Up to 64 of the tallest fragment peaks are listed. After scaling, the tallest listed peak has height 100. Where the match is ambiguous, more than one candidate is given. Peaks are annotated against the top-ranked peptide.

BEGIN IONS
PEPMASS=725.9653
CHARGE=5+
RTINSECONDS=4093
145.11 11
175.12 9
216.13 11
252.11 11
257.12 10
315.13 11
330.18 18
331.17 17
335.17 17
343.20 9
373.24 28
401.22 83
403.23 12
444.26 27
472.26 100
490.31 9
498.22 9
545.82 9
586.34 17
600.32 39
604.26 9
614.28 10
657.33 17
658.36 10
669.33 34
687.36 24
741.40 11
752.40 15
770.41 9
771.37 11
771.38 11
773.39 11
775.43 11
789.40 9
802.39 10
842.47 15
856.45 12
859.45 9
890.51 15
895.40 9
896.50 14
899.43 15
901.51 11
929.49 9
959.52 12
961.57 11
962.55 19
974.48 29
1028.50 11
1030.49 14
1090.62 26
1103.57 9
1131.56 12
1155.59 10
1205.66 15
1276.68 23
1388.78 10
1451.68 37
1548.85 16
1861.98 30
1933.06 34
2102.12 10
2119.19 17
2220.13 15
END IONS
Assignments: 175.12 is y1 | 257.12 is internal-NAA | 401.22 is b3 | 403.23 is y3 | 472.26 is b4 | 586.34 is internal-ANQK(itraq4) | 600.32 is b5 | 669.33 is b6-H2O | 687.36 is b6 | 771.37 is b7-NH3 | 859.45 is b8 | 890.51 is y6 | 961.57 is y7 | 974.48 is b9 | 1090.62 is y8 | 1276.68 is y10 | 1548.85 is y11 | 1861.98 is y14 | 1933.06 is y15
Suggested sequence: (itraq4)-ANAAQSTADQAM(ox)STANAANQK(itraq4)ADEANTK(itraq4)VER (secure)
Molecular formula: C137[13C]9H245N46[15N]3O56S; Precursor mass error: +3.8 ppm; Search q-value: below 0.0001; Source protein: Lipoprotein (DN052_10385, A0A2W1KNB7); Position in protein: 63-93; Order not fixed by the main ion series: A1-A3, T7-A8, Q10-N16, A18-Q20, A22-D23, N26-K28, V29-E30

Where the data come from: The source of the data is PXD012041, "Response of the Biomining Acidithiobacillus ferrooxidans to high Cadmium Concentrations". The sample analysed here came from Acidithiobacillus ferrooxidans ATCC 53993. The sample: strain: ATCC 53993; material: cells; itraq mix: control (114), adapted to 100 mM CdSO4 (115), 60 min shock in 75 mM CdSO4 (116). Protein cleavage by trypsin. Spectra from TripleTOF 5600.